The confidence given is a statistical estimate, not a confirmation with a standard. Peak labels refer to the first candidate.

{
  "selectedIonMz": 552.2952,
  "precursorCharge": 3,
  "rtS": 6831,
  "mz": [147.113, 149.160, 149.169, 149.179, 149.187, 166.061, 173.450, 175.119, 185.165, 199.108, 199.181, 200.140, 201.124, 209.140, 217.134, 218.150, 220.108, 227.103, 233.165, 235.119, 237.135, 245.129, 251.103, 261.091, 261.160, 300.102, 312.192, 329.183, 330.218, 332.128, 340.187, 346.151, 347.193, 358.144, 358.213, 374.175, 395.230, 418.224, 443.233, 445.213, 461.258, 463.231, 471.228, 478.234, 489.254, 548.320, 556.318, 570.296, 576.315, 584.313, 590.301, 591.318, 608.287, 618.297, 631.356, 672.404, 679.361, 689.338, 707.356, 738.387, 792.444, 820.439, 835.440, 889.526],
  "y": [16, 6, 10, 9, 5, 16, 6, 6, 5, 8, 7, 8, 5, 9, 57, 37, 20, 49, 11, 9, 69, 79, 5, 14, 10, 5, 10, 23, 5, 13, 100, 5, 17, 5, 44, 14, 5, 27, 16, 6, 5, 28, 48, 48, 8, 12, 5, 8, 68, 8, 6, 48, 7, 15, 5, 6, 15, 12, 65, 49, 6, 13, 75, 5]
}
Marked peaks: y1 (147.11); int PE-CO (199.11); y2-H2O (200.14); y2-NH3 (201.12); a2 (209.14); int PF-CO (217.13); y2 (218.15); int PE (227.10); int FI-CO (233.17); int HP (235.12); b2 (237.14); int PF (245.13); int ME (261.09); int FI (261.16); y3-H2O (329.18); int MEA (332.13); int PEI (340.19); y3 (347.19); int IPF (358.21); int EIM (374.18); y7(2+) (418.22); int IMEA (445.21); b4 (463.23); int PEIM (471.23); y4 (478.23); int MIPF (489.25); a5 (548.32); b5 (576.32); int PEIMI (584.31); y5 (591.32); int PFIME (618.30); a6 (679.36); int PFIMEA (689.34); b6 (707.36); y6 (738.39); a7 (792.44); b7 (820.44); y7 (835.44)
Match: VHPEIMIPFIMEAK
Certainty: 99%
Chemical formula: C77H123N17O19S2
Theoretical neutral mass: 1653.8623 Da
Precursor error: +0.9 ppm
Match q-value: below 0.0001
Source protein: Pyruvate, phosphate dikinase (ppdK, D5RDT8)
Residues: 675-688
Species: Fusobacterium nucleatum
Neutral mass: 1653.864 Da
Order taken from the database: V1-H2, P3-E4

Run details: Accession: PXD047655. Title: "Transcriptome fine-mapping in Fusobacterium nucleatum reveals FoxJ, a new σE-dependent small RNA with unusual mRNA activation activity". Sample from Fusobacterium nucleatum subsp. nucleatum ATCC 23726. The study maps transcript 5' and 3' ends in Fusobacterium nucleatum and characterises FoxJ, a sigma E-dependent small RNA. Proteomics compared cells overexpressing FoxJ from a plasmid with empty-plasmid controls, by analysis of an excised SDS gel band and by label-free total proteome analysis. Conditions of this sample: strain: ATCC 23726; material: cells; genome: NZ_CP028109.1. Proteins were digested with trypsin. Spectra from Orbitrap Fusion, fragmentation method HCD.